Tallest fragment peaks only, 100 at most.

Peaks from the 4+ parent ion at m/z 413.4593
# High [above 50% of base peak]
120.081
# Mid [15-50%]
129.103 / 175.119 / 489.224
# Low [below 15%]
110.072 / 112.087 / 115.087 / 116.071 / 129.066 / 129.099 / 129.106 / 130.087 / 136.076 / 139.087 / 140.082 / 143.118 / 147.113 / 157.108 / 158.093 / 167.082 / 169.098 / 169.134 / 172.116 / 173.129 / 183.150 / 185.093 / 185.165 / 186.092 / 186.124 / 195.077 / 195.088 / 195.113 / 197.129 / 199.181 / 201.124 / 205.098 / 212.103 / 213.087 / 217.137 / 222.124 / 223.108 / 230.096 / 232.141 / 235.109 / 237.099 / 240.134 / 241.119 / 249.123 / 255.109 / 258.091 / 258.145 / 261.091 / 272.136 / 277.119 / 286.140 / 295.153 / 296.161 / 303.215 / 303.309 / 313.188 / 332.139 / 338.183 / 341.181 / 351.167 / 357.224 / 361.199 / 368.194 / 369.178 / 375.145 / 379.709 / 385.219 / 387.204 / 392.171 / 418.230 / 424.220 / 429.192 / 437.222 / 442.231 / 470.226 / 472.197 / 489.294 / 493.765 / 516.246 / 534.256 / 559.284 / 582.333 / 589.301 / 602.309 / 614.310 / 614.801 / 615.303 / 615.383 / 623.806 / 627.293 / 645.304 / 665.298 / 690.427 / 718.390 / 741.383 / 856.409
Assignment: FEKEMIDRIPC(cam)GR (secure, 99%)
Modifications: carbamidomethylation on C11
Chemical formula: C70H115N21O21S2
Monoisotopic mass: 1649.8018 Da
Explained intensity: 59%
Bond coverage: 11 of 12
From protein: 2,4-dienoyl-CoA reductase [(3E)-enoyl-CoA-producing], mitochondrial (Decr1, Q9CQ62)
Position in protein: 258-270
Organism: Mus musculus
Neutral mass: 1649.808 Da
Residues the ladder does not order: F1-E2
Annotated peaks: R-NH3 immonium at 112.087, F immonium at 120.081, y1-H2O at 157.108, y1-NH3 at 158.093, y1 at 175.119, internal PC(cam)-CO at 230.096, y2 at 232.141, internal EK-H2O at 240.134, a2 at 249.123, internal PC(cam) at 258.091, internal EK at 258.145, internal EM at 261.091, internal DR at 272.136, b2 at 277.119, y3-NH3 at 375.145, y6^2+ at 379.709, internal IDR at 385.219, b3-H2O at 387.204, y3 at 392.171, y7^2+ at 437.222, y4-NH3 at 472.197, y4 at 489.224, y8^2+ at 493.765, b4-H2O at 516.246, b4 at 534.256, y9^2+ at 559.284, y5 at 602.309, y10-H2O^2+ at 614.801, y10-H2O^2+ iso1 at 615.303, y10^2+ at 623.806, b5 at 665.298, y6-NH3 at 741.383, y7-NH3 at 856.409

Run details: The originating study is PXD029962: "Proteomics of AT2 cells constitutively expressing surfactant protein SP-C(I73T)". This sample is of Mus musculus origin. Conditions of this sample: strain: C57BL/6J; material: isolated lung alveolar type 2 cells; genotype: wild type (WT/CreERT). Protease used: trypsin. The instrument was Q Exactive HF, and the fragmentation method was HCD.